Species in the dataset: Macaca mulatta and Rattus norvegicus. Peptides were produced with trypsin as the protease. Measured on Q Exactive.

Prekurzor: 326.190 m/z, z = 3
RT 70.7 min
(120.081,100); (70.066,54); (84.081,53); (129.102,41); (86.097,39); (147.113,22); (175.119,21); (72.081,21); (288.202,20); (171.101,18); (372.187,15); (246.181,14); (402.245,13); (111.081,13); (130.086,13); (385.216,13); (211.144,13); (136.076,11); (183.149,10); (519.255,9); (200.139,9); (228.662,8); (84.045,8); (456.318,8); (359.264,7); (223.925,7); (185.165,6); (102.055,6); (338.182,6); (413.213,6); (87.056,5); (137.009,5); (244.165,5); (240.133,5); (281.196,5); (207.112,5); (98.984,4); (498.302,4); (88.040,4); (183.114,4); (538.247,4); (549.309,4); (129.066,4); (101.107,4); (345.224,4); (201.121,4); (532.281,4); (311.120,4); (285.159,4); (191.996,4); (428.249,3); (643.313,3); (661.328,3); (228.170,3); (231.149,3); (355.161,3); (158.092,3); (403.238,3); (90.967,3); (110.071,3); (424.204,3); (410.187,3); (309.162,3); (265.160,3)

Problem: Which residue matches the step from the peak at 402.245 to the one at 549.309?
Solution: The spacing of 147.064 matches phenylalanine (F), whose residue mass is 147.068.

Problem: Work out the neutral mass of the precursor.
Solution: Mass (neutral) 975.548 Da, computed as (m/z − 1.00728) × 3.

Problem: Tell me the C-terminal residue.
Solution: The residue is arginine (R).

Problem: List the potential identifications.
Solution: AKVEFNIR (prob. 99%)

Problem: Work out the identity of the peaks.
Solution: 72.081 V immonium; 84.045 E-H2O immonium; 84.081 K-NH3 immonium; 86.097 L/I immonium; 87.056 N immonium; 101.107 K immonium; 102.055 E immonium; 120.081 F immonium; 158.092 y1-NH3; 175.119 y1; 183.114 b2-NH3; 200.139 b2; 281.196 b3-H2O; 288.202 y2; 385.216 y3-NH3; 402.245 y3; 428.249 b4; 532.281 y4-NH3; 549.309 y4; 661.328 y5-NH3
Another precursor seems to contribute: KQDFPLVK, 3+, precursor 325.53. Ions: 147.113 y1; 246.181 y2; 359.264 y3; 372.187 b3; 456.318 y4; 519.255 b4